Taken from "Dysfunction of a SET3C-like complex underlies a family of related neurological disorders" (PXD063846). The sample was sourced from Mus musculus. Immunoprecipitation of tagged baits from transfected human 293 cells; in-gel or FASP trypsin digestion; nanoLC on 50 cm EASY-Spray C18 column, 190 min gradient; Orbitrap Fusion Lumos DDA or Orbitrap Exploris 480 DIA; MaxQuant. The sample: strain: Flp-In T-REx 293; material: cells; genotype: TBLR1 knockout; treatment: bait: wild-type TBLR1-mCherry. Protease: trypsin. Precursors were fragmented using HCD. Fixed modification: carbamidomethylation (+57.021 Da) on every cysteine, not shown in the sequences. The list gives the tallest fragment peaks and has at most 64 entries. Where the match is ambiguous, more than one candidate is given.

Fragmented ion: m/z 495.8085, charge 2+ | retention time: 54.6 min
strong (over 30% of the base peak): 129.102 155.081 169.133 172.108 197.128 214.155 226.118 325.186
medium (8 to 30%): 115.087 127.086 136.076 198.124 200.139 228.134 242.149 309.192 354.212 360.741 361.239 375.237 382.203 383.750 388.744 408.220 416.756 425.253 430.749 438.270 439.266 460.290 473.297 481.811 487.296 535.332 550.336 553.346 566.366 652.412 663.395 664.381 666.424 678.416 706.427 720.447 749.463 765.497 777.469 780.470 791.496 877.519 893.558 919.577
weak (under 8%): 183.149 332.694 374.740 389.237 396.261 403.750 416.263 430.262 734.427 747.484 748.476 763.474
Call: GALPVPPIAR
Conf.: 65%
Neutral mass: 989.602 Da
Fragment ions: 214.155 a3, 438.270 b5, 439.266 y4-17, 553.346 y5, 749.463 y7, 652.412 y6, 375.237 y7^2, 242.149 b3, 487.296 precursor-17^2